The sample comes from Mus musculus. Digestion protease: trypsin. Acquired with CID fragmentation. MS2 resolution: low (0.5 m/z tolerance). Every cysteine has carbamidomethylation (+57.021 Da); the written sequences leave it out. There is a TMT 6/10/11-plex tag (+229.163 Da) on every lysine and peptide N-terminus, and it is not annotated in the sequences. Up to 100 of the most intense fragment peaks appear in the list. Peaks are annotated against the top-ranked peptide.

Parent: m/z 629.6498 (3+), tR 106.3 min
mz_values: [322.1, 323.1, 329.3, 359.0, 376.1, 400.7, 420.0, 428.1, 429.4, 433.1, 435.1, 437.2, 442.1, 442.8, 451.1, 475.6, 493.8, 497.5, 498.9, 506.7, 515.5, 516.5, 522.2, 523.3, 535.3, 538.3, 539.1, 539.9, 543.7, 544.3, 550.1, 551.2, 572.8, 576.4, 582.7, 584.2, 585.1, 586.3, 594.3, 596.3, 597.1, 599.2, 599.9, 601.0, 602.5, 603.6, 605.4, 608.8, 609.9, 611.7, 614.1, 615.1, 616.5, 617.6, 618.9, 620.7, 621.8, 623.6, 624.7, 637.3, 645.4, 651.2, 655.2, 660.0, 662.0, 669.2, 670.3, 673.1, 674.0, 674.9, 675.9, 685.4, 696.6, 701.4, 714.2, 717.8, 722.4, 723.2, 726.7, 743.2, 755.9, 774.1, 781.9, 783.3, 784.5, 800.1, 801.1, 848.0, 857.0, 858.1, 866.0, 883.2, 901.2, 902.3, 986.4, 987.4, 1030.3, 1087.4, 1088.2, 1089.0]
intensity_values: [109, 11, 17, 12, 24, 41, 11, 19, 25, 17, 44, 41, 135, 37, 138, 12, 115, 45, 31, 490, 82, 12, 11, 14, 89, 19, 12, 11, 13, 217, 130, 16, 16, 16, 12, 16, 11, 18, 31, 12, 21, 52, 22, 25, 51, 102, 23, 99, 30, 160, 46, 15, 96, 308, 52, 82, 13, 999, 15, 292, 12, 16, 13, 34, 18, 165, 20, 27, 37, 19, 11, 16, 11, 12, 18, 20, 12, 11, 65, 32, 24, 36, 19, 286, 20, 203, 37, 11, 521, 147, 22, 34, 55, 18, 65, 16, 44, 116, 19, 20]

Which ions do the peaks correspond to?
322.1 = y2+, 435.1 = y3+, 442.1 = b2+, 451.1 = b7++, 493.8 = y8++, 506.7 = b8-H2O++, 515.5 = b8++, 535.3 = b9-H2O++ or y9-H2O++, 544.3 = y9++ or b9++, 550.1 = y4+, 551.2 = y4+ 13C, 623.6 = p-H2O+++, 637.3 = y5+, 669.2 = b11++, 726.7 = b12++, 743.2 = b5+, 783.3 = b13++ or y6-NH3+, 800.1 = y6+ or b6+, 857.0 = b14++, 986.4 = y8+, 987.4 = y8+ 13C, 1030.3 = b8+, 1087.4 = y9+ or b9+

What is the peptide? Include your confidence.
  VIGEDGTEGYSDLFR - firm, 99%

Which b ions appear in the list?
b2, b5, b7, b8, b11, b12 and b14.